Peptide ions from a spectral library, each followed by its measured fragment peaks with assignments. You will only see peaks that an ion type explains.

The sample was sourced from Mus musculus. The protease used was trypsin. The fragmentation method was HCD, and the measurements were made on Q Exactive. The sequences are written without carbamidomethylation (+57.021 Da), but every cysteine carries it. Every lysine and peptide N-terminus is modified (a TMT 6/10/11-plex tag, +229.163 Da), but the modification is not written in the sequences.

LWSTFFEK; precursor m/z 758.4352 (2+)
120.08 6 imm. F
159.09 6 imm. W
230.17 100 intact tag
315.26 27 a(1)
343.25 45 b(1)
376.28 31 y(1)
501.34 6 a(2)
505.32 12 y(2)
529.33 17 b(2)
588.37 3 a(3)
616.37 11 b(3)
652.39 17 y(3)
689.42 3 a(4)
699.40 6 b(4)-H2O
717.41 10 b(4)
749.43 3 parent-H2O++
799.46 13 y(4)
836.49 5 a(5)
846.47 3 b(5)-H2O
864.48 7 b(5)
900.50 10 y(5)
987.53 16 y(6)
1011.55 6 b(6)
1140.59 6 b(7)
1173.61 13 y(7)
Probability correct: 99%

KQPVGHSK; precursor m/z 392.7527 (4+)
101.07 2 imm. Q
110.07 100 imm. H
167.09 6 int(GH-CO)
195.09 3 int(GH)
230.17 33 intact tag
291.68 3 y(3)-H2O++
294.22 12 b(1)++
300.69 4 y(3)++
320.19 2 y(4)-H2O++
329.20 2 y(4)++
349.73 2 b(2)-NH3++
358.25 50 b(2)++
376.28 17 y(1)
388.25 5 parent-H2O++++
398.24 3 b(7)+++
406.77 7 b(3)++
418.25 2 y(6)-H2O++
445.30 5 y(2)-H2O
456.31 16 b(4)++
463.31 48 y(2)
484.82 28 b(5)++
587.43 3 b(1)
600.37 2 y(3)
639.38 2 y(4)-H2O
657.39 7 y(4)
715.49 2 b(2)
Probability correct: 99%

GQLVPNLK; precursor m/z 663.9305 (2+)
230.17 100 intact tag
287.19 7 b(1)
376.28 27 y(1)
387.26 5 a(2)
415.25 21 b(2)
489.36 7 y(2)
500.34 10 a(3)
528.33 26 b(3)
599.41 5 a(4)
627.40 25 b(4)
700.46 37 y(4)
799.52 6 y(5)
838.50 2 b(6)
Probability correct: 99%